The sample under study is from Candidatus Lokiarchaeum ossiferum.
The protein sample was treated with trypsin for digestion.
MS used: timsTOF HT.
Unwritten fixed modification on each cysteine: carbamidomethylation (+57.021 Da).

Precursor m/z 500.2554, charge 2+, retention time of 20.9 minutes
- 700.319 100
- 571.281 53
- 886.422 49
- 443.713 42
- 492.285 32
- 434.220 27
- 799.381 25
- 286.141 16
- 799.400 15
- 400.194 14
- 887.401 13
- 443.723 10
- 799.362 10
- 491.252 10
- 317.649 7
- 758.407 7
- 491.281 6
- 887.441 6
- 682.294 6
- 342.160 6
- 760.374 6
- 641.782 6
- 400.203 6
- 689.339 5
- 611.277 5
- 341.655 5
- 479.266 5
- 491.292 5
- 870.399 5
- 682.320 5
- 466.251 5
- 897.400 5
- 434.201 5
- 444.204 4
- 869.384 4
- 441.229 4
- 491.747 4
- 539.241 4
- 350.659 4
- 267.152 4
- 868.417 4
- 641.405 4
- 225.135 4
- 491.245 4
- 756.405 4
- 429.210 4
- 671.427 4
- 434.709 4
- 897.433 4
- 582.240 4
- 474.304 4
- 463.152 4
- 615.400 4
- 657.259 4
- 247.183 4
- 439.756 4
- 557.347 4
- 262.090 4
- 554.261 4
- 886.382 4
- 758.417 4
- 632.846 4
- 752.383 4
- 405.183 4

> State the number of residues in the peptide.
8 residues in total.

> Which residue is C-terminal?
R, that is, arginine.

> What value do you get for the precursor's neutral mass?
That works out to 998.496 Da: (m/z − 1.00728) × 2.

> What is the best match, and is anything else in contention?
1. LSVEHMQR (99%)

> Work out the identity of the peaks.
286.141 -> y4²⁺ | 341.655 -> y5-H2O²⁺ | 350.659 -> y5²⁺ | 400.194 -> y6²⁺ | 434.220 -> y3 | 434.709 -> y7-H2O²⁺ | 443.713 -> y7²⁺ | 491.252 -> parent-H2O²⁺ | 491.747 -> parent-NH3²⁺ | 554.261 -> y4-NH3 | 571.281 -> y4 | 682.320 -> y5-H2O | 700.319 -> y5 | 799.381 -> y6 | 868.417 -> y7-H2O | 869.384 -> y7-NH3 | 886.422 -> y7

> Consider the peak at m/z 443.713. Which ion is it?
The identity of the m/z 443.713 peak is y7²⁺: the last 7 residues (SVEHMQR), charge 2+.